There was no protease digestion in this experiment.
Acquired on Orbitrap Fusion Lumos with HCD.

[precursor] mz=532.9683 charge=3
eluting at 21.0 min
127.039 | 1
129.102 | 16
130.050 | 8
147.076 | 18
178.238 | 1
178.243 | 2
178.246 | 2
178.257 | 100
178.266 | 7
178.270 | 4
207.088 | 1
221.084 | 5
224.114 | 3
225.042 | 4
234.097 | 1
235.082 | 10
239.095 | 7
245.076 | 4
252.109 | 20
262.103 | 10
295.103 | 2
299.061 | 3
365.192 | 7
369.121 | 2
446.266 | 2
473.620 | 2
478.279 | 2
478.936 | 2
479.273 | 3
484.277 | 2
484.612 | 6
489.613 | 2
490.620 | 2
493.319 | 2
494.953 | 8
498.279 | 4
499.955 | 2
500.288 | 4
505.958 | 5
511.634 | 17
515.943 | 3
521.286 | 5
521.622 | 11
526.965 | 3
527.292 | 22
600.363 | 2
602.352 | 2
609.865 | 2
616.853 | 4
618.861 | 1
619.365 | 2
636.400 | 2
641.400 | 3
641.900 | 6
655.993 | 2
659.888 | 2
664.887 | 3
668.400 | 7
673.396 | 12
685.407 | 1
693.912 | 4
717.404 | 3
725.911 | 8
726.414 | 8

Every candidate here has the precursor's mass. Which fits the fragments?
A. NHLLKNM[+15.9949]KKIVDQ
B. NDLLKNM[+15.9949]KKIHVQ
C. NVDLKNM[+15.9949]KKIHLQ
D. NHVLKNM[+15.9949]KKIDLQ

The answer is NHLLKNM[+15.9949]KKIVDQ, option A. b and y ions matched to peaks: 12 for A, 2 for B, 2 for C and 4 for D.

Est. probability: 99%
Annotation:
- y1-NH3, 130.050
- y1, 147.076
- a2, 224.114
- b2-H2O, 234.097
- b2-NH3, 235.082
- y2-NH3, 245.076
- b2, 252.109
- y2, 262.103
- b3, 365.192
- b4, 478.279
- y12³⁺, 494.953
- b8²⁺, 498.279
- parent-CH4SO³⁺, 511.634
- parent-H2O³⁺, 526.965
- parent-NH3³⁺, 527.292
- y5, 602.352
- b10-H2O²⁺, 609.865
- y10²⁺, 616.853
- b10²⁺, 618.861
- b10²⁺+i, 619.365
- y11-CH4SO²⁺, 641.400
- b11-NH3²⁺, 659.888
- y11-NH3²⁺, 664.887
- b11²⁺, 668.400
- y11²⁺, 673.396
- b12-NH3²⁺, 717.404
- b12²⁺, 725.911
- b12²⁺+i, 726.414